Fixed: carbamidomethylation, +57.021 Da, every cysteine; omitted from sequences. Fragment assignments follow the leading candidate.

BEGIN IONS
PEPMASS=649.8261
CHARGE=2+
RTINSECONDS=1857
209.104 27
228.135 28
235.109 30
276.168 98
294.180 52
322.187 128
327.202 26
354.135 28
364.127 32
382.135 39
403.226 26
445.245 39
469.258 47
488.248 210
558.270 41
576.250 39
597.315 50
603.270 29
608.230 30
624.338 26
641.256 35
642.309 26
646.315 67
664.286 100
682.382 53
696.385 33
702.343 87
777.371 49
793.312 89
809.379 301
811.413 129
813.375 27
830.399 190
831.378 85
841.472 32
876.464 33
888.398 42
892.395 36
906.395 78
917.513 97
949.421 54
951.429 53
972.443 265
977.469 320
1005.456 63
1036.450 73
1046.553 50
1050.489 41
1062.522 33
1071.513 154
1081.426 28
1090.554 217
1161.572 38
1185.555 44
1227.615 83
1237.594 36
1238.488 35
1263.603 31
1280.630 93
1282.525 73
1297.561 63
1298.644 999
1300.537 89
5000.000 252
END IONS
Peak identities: 276.168: y2, 488.248: y4, 603.270: y5, 702.343: y6, 830.399: y7, 977.469: y8, 1090.554: y9, 1227.615: y10, 209.104: b2, 322.187: b3, 469.258: b4, 597.315: b5, 696.385: b6, 811.413: b7, 813.375: y7-NH3, 1298.644: precursor
Proposed peptide: AHIFQVDPDTR (firm)
Modified residues: none; Precursor mass error: -3.0 ppm; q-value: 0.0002; Residues the ladder does not order: P8-D9, T10-R11
Likely co-fragmented peptide: INVYYNEAAGGK, 2+, precursor 649.83. Ions: 228.135: b2, 327.202: b3, 646.315: y7, 809.379: y8, 972.443: y9, 1071.513: y10, 1185.555: y11

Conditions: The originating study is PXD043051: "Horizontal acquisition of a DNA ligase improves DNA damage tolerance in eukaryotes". The biological material was derived from Adineta vaga. Experimental condition: material: whole animal soluble protein extract. The proteins were cleaved with trypsin. Which instrument? timsTOF Pro.